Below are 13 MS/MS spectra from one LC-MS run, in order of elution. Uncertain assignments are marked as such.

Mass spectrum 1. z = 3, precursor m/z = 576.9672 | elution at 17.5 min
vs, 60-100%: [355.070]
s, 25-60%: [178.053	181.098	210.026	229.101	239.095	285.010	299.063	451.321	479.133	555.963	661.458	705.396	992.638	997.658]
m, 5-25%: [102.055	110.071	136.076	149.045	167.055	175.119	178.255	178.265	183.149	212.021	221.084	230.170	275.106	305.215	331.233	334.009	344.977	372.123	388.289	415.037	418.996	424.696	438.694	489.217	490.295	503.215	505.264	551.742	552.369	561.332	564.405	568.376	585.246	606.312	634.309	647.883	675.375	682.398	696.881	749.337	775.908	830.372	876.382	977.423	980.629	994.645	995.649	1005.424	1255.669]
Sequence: (ac)-M(ox)MNGRPGHEPLK(tmtpro), 0.45 or (ac)-MM(ox)NGRPGHEPLK(tmtpro), 0.45
What each peak is (first sequence):
102.055  imm(E)
110.071  imm(H)
305.215  tag ion
331.233  y(3)++
451.321  y(1)
564.405  y(2)
647.883  y(9)++
661.458  y(3)

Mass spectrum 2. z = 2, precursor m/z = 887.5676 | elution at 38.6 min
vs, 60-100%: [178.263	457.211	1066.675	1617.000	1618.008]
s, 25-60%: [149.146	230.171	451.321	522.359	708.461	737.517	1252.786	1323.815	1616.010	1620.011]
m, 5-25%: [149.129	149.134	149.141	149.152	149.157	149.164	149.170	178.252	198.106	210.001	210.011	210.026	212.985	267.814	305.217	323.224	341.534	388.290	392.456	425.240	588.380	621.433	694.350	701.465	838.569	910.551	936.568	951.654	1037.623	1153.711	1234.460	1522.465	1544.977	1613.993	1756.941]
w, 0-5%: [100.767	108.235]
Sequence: (tmtpro)-K(tmtpro)TLDSVAK(tmtpro), 0.99
Theoretical neutral mass: 1773.1182 Da | Matched intensity: 34% | Order taken from the database: none
What each peak is:
305.217  tag ion
451.321  y(1)
522.359  y(2)
621.433  y(3)
708.461  y(4)
737.517  b(1)
838.569  b(2)
936.568  y(6)
951.654  b(3)
1037.623  y(7)
1066.675  b(4)
1153.711  b(5)
1252.786  b(6)
1323.815  b(7)

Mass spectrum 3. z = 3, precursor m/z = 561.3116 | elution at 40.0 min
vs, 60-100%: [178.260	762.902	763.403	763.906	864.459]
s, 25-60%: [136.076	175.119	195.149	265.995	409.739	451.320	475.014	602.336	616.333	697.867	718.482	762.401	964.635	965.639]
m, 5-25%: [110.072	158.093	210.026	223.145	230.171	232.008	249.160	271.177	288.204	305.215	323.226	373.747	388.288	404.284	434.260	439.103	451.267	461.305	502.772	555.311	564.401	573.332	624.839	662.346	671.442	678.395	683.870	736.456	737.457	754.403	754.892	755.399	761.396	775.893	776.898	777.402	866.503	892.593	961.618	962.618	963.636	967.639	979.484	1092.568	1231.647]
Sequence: (tmtpro)-ERLDGENIYIR, 0.99
Theoretical neutral mass: 1680.9120 Da | Matched intensity: 31% | Order taken from the database: G5-E6, N7-I8
What each peak is:
136.076  imm(Y)
158.093  y(1)-NH3
175.119  y(1)
271.177  y(2)-NH3
288.204  y(2)
305.215  tag ion
409.739  b(4)++
434.260  b(1)
451.267  y(3)
502.772  b(6)++
555.311  p-H2O+++
573.332  b(2)-NH3
616.333  b(8)++
624.839  y(10)++
678.395  y(5)
697.867  b(9)++
754.403  b(10)++
864.459  y(7)
979.484  y(8)
1092.568  y(9)

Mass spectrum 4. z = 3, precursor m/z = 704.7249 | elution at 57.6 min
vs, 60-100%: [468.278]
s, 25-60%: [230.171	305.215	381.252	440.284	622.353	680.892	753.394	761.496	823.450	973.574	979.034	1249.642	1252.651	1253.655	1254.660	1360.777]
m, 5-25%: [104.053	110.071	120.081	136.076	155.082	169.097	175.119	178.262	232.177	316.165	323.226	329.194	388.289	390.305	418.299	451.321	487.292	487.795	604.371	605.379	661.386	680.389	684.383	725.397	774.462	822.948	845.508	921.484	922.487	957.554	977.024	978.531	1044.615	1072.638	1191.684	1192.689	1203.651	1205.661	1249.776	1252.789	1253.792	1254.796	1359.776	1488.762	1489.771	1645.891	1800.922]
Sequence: (tmtpro)-YPGMPAFAPDK(tmtpro)PGR, 0.99
Theoretical neutral mass: 2111.1483 Da | Matched intensity: 44% | Order taken from the database: P2-G3, P5-A6, P9-D10, P12-G13
What each peak is:
104.053  imm(M)
120.081  imm(F)
136.076  imm(Y)
175.119  y(1)
305.215  tag ion
316.165  internal PAF
329.194  y(3)
381.252  y(4)++
440.284  a(1)
468.278  b(1)
487.292  y(6)++
487.795  y(6)++ 13C
622.353  b(3)
680.389  y(10)++
725.397  a(4)
753.394  b(4)
761.496  y(4)
822.948  y(13)++
921.484  b(6)
922.487  b(6) 13C
973.574  y(6)
1044.615  y(7)
1191.684  y(8)
1359.776  y(10)

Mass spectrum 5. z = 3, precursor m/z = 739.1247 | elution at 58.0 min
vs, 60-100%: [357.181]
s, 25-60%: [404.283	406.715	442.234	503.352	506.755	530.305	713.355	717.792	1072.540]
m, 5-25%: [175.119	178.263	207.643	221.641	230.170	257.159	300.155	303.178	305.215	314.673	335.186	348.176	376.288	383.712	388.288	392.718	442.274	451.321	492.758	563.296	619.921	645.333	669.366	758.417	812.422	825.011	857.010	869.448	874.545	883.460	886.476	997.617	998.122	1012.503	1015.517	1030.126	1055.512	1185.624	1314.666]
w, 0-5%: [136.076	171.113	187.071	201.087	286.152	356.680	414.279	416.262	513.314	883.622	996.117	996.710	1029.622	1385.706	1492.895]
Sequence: (tmtpro)-VVPEM(ox)TEILK(tmtpro)K(tmtpro), 0.90
Theoretical neutral mass: 2214.3479 Da | Matched intensity: 18% | Order taken from the database: P3-T6, E7-I8
What each peak is:
305.215  tag ion
376.288  a(1)
404.283  b(1)
451.321  y(1)
503.352  b(2)
619.921  y(5)++
717.792  p-CH4SO+++
825.011  y(9)-CH4SO++
857.010  y(9)++
883.622  y(2)
996.710  y(3)

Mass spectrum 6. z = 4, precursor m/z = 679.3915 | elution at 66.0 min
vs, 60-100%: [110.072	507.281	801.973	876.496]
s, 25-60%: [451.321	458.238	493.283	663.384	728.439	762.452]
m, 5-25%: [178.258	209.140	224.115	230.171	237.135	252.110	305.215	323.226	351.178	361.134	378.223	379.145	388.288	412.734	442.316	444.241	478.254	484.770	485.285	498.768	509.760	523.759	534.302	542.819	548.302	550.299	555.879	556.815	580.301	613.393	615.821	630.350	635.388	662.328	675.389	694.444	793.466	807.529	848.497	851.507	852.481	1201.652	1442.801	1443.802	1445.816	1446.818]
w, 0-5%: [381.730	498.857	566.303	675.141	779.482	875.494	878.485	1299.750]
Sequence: (tmtpro)-GMGLVNHVFTEDNLK(tmtpro)K(tmtpro), 0.99
Theoretical neutral mass: 2713.5407 Da | Matched intensity: 67% | Order taken from the database: G1-M2, T10-E11
What each peak is:
110.072  imm(H)
209.140  internal HV-CO
224.115  internal NH-CO
237.135  internal HV
252.110  internal NH
305.215  tag ion
351.178  internal VNH
442.316  y(2)++
451.321  y(1)
493.283  b(2)
498.768  b(7)-NH3++
498.857  y(3)++
507.281  b(7)++
548.302  b(8)-NH3++
550.299  b(3)
555.879  y(4)++
556.815  b(8)++
613.393  y(5)++
630.350  b(9)++
635.388  a(4)
663.384  b(4)
675.141  p-NH3++++
675.389  p-NH3++++ 13C
728.439  y(7)++
762.452  b(5)
793.466  y(8)-NH3++
801.973  y(8)++
848.497  a(6)
851.507  y(9)++
876.496  b(6)

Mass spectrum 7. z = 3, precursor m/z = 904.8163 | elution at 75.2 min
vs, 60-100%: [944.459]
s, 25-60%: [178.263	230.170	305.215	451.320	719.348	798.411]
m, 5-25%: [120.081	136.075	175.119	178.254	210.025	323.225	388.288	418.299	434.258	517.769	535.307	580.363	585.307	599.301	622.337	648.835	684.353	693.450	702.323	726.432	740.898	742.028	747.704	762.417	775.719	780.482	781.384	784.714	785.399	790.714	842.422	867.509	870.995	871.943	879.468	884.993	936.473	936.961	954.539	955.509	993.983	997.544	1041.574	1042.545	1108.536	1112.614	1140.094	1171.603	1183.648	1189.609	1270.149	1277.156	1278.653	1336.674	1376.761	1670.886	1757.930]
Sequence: (tmtpro)-ETSYGLSFFK(tmtpro)PQPGNFER, 0.99
Theoretical neutral mass: 2711.4204 Da | Matched intensity: 43% | Order taken from the database: P11-Q12, P13-E17
What each peak is:
120.081  imm(F)
136.075  imm(Y)
175.119  y(1)
305.215  tag ion
434.258  b(1)
535.307  b(2)
622.337  b(3)
702.323  y(6)-NH3
719.348  y(6)
762.417  y(10)++
785.399  b(4)
842.422  b(5)
879.468  y(12)++
884.993  b(10)++
944.459  y(8)
955.509  b(6)
997.544  b(12)++
1042.545  b(7)
1140.094  y(17)++
1171.603  b(8)-H2O
1189.609  b(8)
1336.674  b(9)
1376.761  y(9)
1670.886  y(11)
1757.930  y(12)

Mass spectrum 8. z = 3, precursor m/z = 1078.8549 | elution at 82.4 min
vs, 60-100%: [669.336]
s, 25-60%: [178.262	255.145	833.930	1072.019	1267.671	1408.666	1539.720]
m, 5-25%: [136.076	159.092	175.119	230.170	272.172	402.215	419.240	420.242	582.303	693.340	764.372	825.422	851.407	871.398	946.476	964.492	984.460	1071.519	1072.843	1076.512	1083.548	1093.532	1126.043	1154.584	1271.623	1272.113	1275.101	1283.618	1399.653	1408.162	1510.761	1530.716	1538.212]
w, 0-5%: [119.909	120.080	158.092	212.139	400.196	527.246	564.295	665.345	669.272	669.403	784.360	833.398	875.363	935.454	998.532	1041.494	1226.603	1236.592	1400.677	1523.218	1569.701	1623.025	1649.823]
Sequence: (tmtpro)-DGSEASLEWSSDRQDIAVISDSYFPR, 0.99
Theoretical neutral mass: 3233.5438 Da | Matched intensity: 73% | Order taken from the database: G2-S3, W9-D12, Q14-D15
What each peak is:
120.080  imm(F)
136.076  imm(Y)
158.092  y(1)-NH3
159.092  imm(W)
175.119  y(1)
255.145  y(2)-NH3
272.172  y(2)
400.196  internal DRQ
402.215  y(3)-NH3
419.240  y(3)
420.242  b(1)
564.295  b(3)
582.303  y(4)
665.345  a(4)
669.336  y(5)
693.340  b(4)
764.372  b(5)
784.360  y(6)
825.422  y(14)-NH3++
833.398  b(6)-H2O
833.930  y(14)++
851.407  b(6)
871.398  y(7)
946.476  b(7)-H2O
964.492  b(7)
1071.519  y(18)++
1072.019  y(18)++ 13C
1072.843  p-H2O+++
1076.512  b(17)++
1083.548  y(9)
1093.532  b(8)
1126.043  b(18)++
1154.584  y(10)
1267.671  y(11)
1271.623  y(22)++
1275.101  b(21)-NH3++
1283.618  b(21)++
1399.653  b(23)-H2O++
1408.162  y(25)++
1408.666  b(23)++
1510.761  y(13)
1530.716  b(25)++
1649.823  y(14)-NH3

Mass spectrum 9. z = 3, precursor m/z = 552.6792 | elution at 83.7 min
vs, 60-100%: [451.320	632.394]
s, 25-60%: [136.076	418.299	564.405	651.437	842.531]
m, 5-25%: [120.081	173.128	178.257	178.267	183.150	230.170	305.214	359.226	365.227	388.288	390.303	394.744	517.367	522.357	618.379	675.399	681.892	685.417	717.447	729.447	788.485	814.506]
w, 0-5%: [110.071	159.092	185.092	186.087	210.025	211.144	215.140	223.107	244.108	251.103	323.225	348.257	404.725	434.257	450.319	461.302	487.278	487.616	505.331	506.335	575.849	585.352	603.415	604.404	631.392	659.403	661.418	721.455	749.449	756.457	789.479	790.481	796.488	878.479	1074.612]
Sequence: (tmtpro)-LVDPLYSIK(tmtpro), 0.99
Theoretical neutral mass: 1655.0155 Da | Matched intensity: 66% | Order taken from the database: none
What each peak is:
136.076  imm(Y)
183.150  internal PL-CO
211.144  internal PL
223.107  internal YS-CO
251.103  internal YS
305.214  tag ion
390.303  a(1)
418.299  b(1)
451.320  y(1)
517.367  b(2)
564.405  y(2)
604.404  a(3)
632.394  b(3)
651.437  y(3)
729.447  b(4)
796.488  y(4)-H2O
814.506  y(4)
842.531  b(5)
1074.612  b(7)-H2O
Further peaks fit a co-eluting peptide: (tmtpro)-LAEVALAYAK(tmtpro) (3+, m/z 553.01): y(2) 522.357, b(3) 618.379, y(3) 685.417, b(4) 717.447, y(4) 756.457, b(5) 788.485

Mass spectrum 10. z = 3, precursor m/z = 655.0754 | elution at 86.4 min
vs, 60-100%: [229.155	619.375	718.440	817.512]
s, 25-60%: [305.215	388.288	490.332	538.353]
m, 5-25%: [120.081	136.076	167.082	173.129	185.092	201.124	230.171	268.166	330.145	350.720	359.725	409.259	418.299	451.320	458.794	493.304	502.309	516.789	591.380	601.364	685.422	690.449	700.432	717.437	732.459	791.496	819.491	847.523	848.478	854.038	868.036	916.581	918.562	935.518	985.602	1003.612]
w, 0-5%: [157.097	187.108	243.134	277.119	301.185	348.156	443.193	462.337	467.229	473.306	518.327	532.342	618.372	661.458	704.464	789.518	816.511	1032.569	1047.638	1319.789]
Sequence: (tmtpro)-LGGSVVVSLEGK(tmtpro)PL, 0.99
Theoretical neutral mass: 1962.2011 Da | Matched intensity: 62% | Order taken from the database: E10-G11, P13-L14
What each peak is:
173.129  internal SL-CO
187.108  internal SV
201.124  internal SL
229.155  y(2)
243.134  internal LE
305.215  tag ion
418.299  b(1)
462.337  internal GK(tmtpro)-CO
490.332  internal GK(tmtpro)
532.342  b(3)
591.380  a(4)
601.364  b(4)-H2O
619.375  b(4)
661.458  y(3)
690.449  a(5)
700.432  b(5)-H2O
718.440  b(5)
732.459  internal LEGK(tmtpro)
789.518  a(6)
817.512  b(6)
847.523  y(5)
868.036  b(12)++
916.581  b(7)
985.602  b(8)-H2O
1003.612  b(8)
1047.638  y(7)

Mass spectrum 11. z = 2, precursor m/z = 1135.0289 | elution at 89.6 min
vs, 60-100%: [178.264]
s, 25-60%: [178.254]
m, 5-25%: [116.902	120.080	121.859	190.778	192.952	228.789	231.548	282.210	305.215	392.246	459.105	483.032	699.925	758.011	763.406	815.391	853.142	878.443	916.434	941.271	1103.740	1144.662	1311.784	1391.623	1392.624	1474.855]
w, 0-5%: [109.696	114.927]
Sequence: (tmtpro)-SLEEDIC(cam)SDTSFMFQR, 0.90
Theoretical neutral mass: 2268.0363 Da | Matched intensity: 25% | Order taken from the database: L2-E4, I6-D9, S11-R16
What each peak is:
120.080  imm(F)
305.215  tag ion
392.246  b(1)
763.406  b(4)
815.391  y(6)
878.443  b(5)
916.434  y(7)
1391.623  y(11)
1392.624  y(11) 13C

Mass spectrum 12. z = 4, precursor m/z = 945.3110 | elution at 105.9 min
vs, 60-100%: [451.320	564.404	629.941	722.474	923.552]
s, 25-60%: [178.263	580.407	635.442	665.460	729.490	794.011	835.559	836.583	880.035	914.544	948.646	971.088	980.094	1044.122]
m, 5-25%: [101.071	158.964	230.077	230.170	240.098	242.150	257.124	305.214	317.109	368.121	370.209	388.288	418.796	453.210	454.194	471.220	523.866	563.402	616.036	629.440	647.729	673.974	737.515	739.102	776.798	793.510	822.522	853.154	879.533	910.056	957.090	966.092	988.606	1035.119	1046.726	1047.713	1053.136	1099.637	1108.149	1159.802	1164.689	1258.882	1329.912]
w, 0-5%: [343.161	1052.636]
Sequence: (tmtpro)-K(tmtpro)VPILVAQEGDSLQQLNDSSVIISALK(tmtpro), 0.99
Theoretical neutral mass: 3777.2073 Da | Matched intensity: 85% | Order taken from the database: P3-I4, N17-S20
What each peak is:
101.071  imm(Q)
230.077  internal ND
242.150  internal LQ
257.124  internal QQ
305.214  tag ion
317.109  internal NDS
343.161  internal LND
370.209  internal LQQ
418.796  b(2)++
451.320  y(1)
471.220  internal QLND
523.866  b(4)++
564.404  y(2)
580.407  b(5)++
629.941  b(6)++
635.442  y(3)
665.460  b(7)++
722.474  y(4)
729.490  b(8)++
737.515  b(1)
794.011  b(9)++
822.522  b(10)++
835.559  y(5)
836.583  b(2)
880.035  b(11)++
914.544  b(12)-H2O++
923.552  b(12)++
948.646  y(6)
971.088  b(13)-H2O++
980.094  b(13)++
1035.119  b(14)-H2O++
1044.122  b(14)++
1046.726  b(4)
1047.713  y(7)
1099.637  b(15)-NH3++
1108.149  b(15)++
1159.802  b(5)
1164.689  b(16)++
1258.882  b(6)
1329.912  b(7)

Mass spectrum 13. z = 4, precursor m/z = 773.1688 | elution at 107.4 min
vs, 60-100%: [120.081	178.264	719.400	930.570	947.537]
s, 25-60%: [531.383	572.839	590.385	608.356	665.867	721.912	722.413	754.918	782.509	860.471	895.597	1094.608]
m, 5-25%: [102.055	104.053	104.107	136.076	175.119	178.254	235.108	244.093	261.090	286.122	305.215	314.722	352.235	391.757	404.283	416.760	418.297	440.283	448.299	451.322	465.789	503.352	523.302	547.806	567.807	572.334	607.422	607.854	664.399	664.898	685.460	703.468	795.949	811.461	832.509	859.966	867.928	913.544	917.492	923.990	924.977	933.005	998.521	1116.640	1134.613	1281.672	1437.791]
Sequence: (tmtpro)-VVSLEDFMENLAPSHWPPEK(tmtpro)R, 0.99
Theoretical neutral mass: 3088.6301 Da | Matched intensity: 48% | Order taken from the database: E9-N10, P13-H15, P17-E19
What each peak is:
102.055  imm(E)
104.053  imm(M)
120.081  imm(F)
175.119  y(1)
244.093  internal EN
261.090  internal ME
305.215  tag ion
404.283  b(1)
465.789  y(5)++
503.352  b(2)
590.385  b(3)
607.422  y(2)
685.460  b(4)-H2O
703.468  b(4)
719.400  y(9)++
754.918  y(10)++
811.461  y(11)++
832.509  b(5)
859.966  y(12)-NH3++
913.544  y(5)-NH3
923.990  y(13)-H2O++
930.570  y(5)
933.005  y(13)++
947.537  b(6)
998.521  y(14)++
1094.608  b(7)
1116.640  y(6)
1437.791  y(9)

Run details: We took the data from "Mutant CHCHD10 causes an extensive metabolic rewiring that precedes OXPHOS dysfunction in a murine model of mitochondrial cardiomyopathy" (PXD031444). Material from Mus musculus was analysed. Sample details: material: heart. Protease for the digest: trypsin. The instrument in this experiment was Orbitrap Fusion Lumos; ions were fragmented by HCD.